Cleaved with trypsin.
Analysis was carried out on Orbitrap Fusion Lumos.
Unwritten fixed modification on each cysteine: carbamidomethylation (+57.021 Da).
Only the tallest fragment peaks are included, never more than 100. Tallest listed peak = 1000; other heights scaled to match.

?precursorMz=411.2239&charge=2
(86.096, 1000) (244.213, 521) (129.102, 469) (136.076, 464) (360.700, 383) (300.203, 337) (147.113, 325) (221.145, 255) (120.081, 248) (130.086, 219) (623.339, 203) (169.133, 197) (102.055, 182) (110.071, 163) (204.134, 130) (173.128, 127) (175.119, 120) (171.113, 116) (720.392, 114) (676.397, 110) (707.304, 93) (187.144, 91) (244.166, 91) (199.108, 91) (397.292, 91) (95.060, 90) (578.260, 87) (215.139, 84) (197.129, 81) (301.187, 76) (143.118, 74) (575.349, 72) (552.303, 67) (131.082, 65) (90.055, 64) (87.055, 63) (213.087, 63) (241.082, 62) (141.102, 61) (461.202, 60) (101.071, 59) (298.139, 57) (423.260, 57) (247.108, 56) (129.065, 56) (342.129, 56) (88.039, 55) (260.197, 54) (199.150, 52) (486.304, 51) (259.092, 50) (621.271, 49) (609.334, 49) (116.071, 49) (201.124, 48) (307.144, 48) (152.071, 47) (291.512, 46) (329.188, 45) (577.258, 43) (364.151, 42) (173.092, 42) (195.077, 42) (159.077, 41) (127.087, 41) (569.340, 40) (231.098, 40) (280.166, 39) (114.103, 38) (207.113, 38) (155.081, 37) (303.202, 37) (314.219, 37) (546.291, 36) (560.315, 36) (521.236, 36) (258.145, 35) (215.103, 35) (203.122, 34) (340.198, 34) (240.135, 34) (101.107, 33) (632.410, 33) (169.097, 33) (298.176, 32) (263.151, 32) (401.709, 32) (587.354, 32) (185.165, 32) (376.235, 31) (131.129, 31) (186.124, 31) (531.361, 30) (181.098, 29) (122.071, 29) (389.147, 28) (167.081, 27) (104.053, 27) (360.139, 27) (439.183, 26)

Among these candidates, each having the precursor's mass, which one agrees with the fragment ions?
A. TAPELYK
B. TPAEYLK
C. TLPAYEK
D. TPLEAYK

TPAEYLK (B). How many b and y ions does each candidate match? 6 for A, 8 for B, 5 for C and 5 for D.

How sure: 99%
Fragment matches:
147.11: y1 +K
260.20: y2 +L
423.26: y3 +Y
552.30: y4 +E
623.34: y5 +A
720.39: y6 +P
360.70: y6++
199.11: b2 +TP
129.10: y1-H2O
130.09: y1-NH3
181.10: b2-H2O
171.11: a2
298.14: internal PAE
364.15: internal AEY
461.20: internal PAEY
86.10: imm(L/I)
101.11: imm(K)
102.06: imm(E)
136.08: imm(Y)